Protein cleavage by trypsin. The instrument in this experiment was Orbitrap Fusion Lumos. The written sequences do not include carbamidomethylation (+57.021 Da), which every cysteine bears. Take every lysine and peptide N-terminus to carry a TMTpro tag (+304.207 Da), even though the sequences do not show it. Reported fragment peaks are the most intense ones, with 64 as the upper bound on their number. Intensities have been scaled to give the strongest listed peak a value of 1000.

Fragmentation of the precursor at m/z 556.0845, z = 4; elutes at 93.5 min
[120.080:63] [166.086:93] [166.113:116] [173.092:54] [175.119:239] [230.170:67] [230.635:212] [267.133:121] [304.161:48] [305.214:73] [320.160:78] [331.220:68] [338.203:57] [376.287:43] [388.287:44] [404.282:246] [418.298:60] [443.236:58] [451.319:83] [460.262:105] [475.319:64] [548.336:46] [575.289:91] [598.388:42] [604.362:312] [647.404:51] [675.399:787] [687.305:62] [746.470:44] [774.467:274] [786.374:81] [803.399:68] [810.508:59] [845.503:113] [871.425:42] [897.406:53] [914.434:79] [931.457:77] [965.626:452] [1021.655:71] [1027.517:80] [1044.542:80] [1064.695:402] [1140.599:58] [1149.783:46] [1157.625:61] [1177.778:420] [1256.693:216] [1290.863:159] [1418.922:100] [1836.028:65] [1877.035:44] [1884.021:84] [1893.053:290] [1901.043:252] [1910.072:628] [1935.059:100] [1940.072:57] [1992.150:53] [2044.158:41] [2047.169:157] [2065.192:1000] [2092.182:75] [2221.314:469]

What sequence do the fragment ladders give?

A precursor at m/z 556.0845 with charge 4+ means a neutral mass of 2220.309 Da.

y series, reading in from the C-terminus, initial value water plus a proton (19.018):
y1 175.119: +156.101 = R
y2 331.220: +156.101 = R
y3 460.262: +129.042 = E
y4 575.289: +115.027 = D
y6 803.399: +228.110 = a gap that may be D + L/I, or E + V, or M + P (this step gives no order)
y7 931.457: +128.058 = Q
y8 1044.542: +113.085 = L/I
y9 1157.625: +113.083 = L/I
y10 1256.693: +99.068 = V
From: last y ion; to: whole peptide (MH+); difference: 964.62 = a stretch of undetermined residues

Take a proton (1.007) as the start and read the b series from the N-terminus:
b1 418.298: +417.291 = L/I with the terminal +304.21
b3 965.626: +547.328 = a gap that may be D + K(+304.21) (this step gives no order)
b4 1064.695: +99.069 = V
b5 1177.778: +113.083 = L/I
b6 1290.863: +113.085 = L/I
b7 1418.922: +128.059 = Q

Putting the steps together: L[547.328]VLLQ[228.110]DERR. This is not a full sequence. Leu and Ile weigh the same, so both are written L.

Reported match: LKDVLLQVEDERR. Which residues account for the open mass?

Gap 547.328 -> K(tmtpro)D (547.329)
Gap 228.110 -> VE (228.111)
The whole peptide comes to 2220.309 Da, against 2220.309 measured.

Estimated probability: 0.99
Fragment annotation:
2221.314,p
965.626,b3
1177.778,b5
1064.695,b4
175.119,y1
1256.693,y10
230.635,y3++
1290.863,b6
166.113,y2++
460.262,y3
1418.922,b7
575.289,y4
786.374,y6-NH3
1027.517,y8-NH3
1044.542,y8
914.434,y7-NH3
931.457,y7
305.214,tag ion
331.220,y2
803.399,y6
687.305,y5-NH3
1157.625,y9
418.298,b1
443.236,y3-NH3
1140.599,y9-NH3
647.404,internal KDV
1149.783,a5